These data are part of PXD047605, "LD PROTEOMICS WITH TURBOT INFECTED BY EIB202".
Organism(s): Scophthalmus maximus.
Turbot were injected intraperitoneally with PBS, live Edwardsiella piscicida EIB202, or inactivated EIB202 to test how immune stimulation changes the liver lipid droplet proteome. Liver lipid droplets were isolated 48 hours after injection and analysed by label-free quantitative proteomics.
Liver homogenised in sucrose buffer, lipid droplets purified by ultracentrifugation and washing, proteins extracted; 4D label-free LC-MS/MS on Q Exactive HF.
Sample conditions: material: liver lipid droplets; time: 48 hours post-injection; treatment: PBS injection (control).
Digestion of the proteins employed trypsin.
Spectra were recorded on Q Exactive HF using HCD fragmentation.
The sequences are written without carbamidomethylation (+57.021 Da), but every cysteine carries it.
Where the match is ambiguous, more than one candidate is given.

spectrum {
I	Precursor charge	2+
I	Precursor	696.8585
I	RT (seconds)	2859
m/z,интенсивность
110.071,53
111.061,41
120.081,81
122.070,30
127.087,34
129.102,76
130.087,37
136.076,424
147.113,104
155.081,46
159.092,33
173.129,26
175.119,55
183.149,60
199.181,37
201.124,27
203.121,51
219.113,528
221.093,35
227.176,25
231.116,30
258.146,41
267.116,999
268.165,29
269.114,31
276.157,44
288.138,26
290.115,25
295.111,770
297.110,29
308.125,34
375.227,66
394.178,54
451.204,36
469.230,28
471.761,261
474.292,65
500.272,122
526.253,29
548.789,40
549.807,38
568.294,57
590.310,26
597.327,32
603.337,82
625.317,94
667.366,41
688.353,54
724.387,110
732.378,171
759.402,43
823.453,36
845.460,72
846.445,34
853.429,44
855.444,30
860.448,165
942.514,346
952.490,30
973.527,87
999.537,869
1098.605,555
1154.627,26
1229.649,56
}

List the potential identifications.
YMVGPIEEVVEK
Posterior probability: 99%

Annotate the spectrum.
y1 +K at 147.113, y2 +E at 276.157, y3 +V at 375.227, y4 +V at 474.292, y5 +E at 603.337, y6 +E at 732.378, y7 +I at 845.460, y8 +P at 942.514, y8++ at 471.761, y9 +G at 999.537, y9++ at 500.272, y10 +V at 1098.605, y10++ at 549.807, y11 +M at 1229.649, b2 +YM at 295.111, b3 +V at 394.178, b4 +G at 451.204, y1-H2O at 129.102, y1-NH3 at 130.087, y2-H2O at 258.146, a2 at 267.116, int. GP-CO at 127.087, int. GP at 155.081, int. MV-CO at 203.121, int. MV at 231.116, int. GPI at 268.165, int. MVG at 288.138, int. PIEE at 469.230, int. PIEEVV at 667.366, Y immonium at 136.076

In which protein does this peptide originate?
ATP synthase subunit beta (atp5f1b, A0A8D3C1A9), residues 542 to 553 (not unique: other genes encoding it, 1).

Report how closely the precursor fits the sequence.
m/z (calc) = 696.8576; error = +1.3 ppm.

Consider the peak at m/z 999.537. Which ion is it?
m/z 999.537 represents y9, namely the last 9 residues (GPIEEVVEK), charge 1+.

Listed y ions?
y1, y2, y3, y4, y5, y6, y7, y8, y9, y10 and y11.